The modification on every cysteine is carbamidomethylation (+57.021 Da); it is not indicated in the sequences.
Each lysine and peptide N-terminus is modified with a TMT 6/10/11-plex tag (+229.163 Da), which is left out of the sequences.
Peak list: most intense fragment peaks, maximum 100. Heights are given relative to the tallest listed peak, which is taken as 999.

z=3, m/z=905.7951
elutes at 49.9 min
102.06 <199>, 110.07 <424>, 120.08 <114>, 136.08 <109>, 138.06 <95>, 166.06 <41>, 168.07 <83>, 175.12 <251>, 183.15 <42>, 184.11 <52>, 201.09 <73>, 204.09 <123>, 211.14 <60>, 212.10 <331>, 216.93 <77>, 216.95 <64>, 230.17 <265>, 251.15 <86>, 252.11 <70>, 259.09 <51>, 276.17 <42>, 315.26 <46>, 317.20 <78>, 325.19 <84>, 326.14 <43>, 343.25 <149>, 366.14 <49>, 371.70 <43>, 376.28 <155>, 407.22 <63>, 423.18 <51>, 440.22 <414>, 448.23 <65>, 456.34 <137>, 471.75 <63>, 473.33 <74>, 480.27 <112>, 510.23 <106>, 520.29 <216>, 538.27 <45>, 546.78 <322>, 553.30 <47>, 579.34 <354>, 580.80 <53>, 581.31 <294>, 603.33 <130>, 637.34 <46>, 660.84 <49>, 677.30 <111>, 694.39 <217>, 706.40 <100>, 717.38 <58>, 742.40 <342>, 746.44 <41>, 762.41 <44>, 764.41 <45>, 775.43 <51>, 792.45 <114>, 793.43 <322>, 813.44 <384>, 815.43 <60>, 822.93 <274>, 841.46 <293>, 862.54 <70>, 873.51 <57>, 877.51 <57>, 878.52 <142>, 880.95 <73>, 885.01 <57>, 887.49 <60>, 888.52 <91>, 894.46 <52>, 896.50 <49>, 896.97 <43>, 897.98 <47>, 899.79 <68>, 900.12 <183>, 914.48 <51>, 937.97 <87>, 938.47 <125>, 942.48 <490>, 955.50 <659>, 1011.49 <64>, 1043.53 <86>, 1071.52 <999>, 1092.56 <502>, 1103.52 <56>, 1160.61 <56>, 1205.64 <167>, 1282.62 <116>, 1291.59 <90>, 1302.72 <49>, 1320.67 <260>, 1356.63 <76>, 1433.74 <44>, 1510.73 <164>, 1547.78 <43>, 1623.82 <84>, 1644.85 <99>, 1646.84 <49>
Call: SYVYAEEPNIDIHNFLGTFTR
Probability correct: 99%
Competing matches: nothing close
PTMs: only the fixed ones | Formula: C122[13C]4H184N29[15N]O37 | Precursor error: +3.4 ppm | Intensity explained: 71% | Bonds covered: 17 of 20 | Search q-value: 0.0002 | Precursor neutral mass: 2714.363 Da | Order not shown by the fragments: P8-N9, G17-F19
Assignments: 1071.52 (b7), 955.50 (y8), 1092.56 (y9), 942.48 (b6), 110.07 (imm(H)), 440.22 (PNID internal), 813.44 (b5), 579.34 (b3), 742.40 (b4), 212.10 (PN internal), 546.78 (y9(2+)), 581.31 (y5), 841.46 (y7), 822.93 (y14(2+)), 230.17 (intact tag), 1320.67 (y11), 175.12 (y1), 694.39 (y6), 102.06 (imm(E)), 900.12 (precursor-NH3(3+)), 1205.64 (y10), 1510.73 (b11), 603.33 (y10(2+)), 938.47 (y8-NH3), 1282.62 (b9), 120.08 (imm(F)), 480.27 (b2), 136.08 (imm(Y)), 1644.85 (y14), 937.97 (b14(2+)), 251.15 (IH internal), 1043.53 (a7), 325.19 (PNI internal), 1623.82 (b12), 317.20 (b1), 880.95 (b13(2+)), 201.09 (AE internal), 252.11 (HN internal), 899.79 (precursor-H2O(3+)), 1011.49 (b15(2+)), 717.38 (y12(2+)), 184.11 (PN-CO internal), 914.48 (a6), 259.09 (EE internal), 660.84 (y11(2+)), 553.30 (PNIDI internal), 538.27 (y9-NH3(2+)), 276.17 (y2)

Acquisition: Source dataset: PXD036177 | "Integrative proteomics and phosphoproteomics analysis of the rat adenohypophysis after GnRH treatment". The sample was obtained from Rattus norvegicus. Sample conditions: material: adenohypophysis; multiplexed conditions: negative control and GnRH (gonadorelin) treated. Proteolysis: trypsin. Setup: Q Exactive HF, HCD.